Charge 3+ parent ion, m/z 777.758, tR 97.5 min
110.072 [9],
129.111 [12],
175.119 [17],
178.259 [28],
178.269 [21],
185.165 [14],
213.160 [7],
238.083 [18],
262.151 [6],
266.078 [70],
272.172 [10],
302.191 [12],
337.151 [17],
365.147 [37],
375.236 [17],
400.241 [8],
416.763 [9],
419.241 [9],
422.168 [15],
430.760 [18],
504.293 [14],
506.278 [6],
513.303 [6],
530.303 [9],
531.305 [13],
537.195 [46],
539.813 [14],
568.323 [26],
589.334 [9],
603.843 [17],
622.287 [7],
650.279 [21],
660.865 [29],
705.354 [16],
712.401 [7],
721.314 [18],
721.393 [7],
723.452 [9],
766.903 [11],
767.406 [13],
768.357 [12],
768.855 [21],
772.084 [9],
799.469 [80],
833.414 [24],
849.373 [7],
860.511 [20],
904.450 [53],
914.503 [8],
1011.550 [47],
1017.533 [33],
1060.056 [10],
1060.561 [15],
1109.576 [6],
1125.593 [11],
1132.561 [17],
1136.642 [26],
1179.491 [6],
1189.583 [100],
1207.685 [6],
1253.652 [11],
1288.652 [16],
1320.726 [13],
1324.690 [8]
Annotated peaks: 799.469 (y7), 1011.550 (y9), 660.865 (b13++), 568.323 (b11++), 860.511 (b8), 430.760 (b8++), 603.843 (b12++), 175.119 (y1), 1060.561 (y20++ iso1), 185.165 (a2), 539.813 (b10++), 504.293 (b9++), 1320.726 (b13), 767.406 (b15++ iso1), 1253.652 (y12), 1125.593 (y10), 766.903 (b15++), 1060.056 (y20++), 589.334 (y5), 723.452 (b7), 772.084 (precursor-NH3+++), 110.072 (immonium H), 400.241 (y7++), 1324.690 (y13), 914.503 (y8), 213.160 (b2), 506.278 (y9++)
Possible peptides:
1. IVTGRPVHFAGANPDPILATER | very high
Calculated mass: 2330.2495 Da | Share of listed intensity explained: 37% | Bonds covered: 12 of 21 | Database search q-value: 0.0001 | Protein's organism: Rhizobium etli | Precursor neutral mass: 2330.252 Da | Residues whose order the peaks leave open: I1-V2, T3-V7, P16-I17, L18-E21

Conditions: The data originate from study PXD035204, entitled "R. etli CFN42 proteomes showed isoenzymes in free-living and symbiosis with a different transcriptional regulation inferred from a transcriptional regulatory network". This sample is of Rhizobium etli CFN 42 origin. The sample: strain: CFN42; material: free-living cells; setting: free-living culture; time: 6 h growth; medium: minimal medium with ammonium chloride and succinate. Peptides were generated by digestion with trypsin. Spectra were recorded on LTQ using HCD fragmentation.